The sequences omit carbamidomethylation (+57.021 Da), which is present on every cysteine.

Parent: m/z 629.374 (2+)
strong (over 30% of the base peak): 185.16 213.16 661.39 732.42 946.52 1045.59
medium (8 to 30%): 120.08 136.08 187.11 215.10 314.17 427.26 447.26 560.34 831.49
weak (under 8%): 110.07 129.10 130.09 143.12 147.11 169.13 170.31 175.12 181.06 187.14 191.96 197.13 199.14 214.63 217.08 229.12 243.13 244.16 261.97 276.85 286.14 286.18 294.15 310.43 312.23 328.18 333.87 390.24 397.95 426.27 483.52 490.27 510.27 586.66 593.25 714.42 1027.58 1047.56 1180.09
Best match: LVVDVATLGSGVK
Confidence: 0.99
Molecular formula: C56H100N14O18
Matched intensity: 85%
Taxon: Drosophila melanogaster
Neutral mass: 1256.733 Da
Order not fixed by the main ion series: L1-V2, S10-V12
Labelled peaks: y1-H2O 129.10, y1-NH3 130.09, y1 147.11, a2 185.16, internal VD-CO 187.11, internal VV 199.14, b2 213.16, internal VD 215.10, internal DVA 286.14, y3-NH3 286.18, b3 312.23, internal VVD 314.17, y4 390.24, b4 427.26, y5 447.26, y6 560.34, y7 661.39, y8-H2O 714.42, y8 732.42, y9 831.49, y10 946.52, y11-H2O 1027.58, y11 1045.59

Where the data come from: Species of origin: Drosophila melanogaster. Experimental condition: strain: w1118; material: sperm from seminal vesicles; time: 7 days old; medium: cornmeal medium. Peptides were produced with trypsin as the protease. The mass spectrometer used for acquisition was Q Exactive.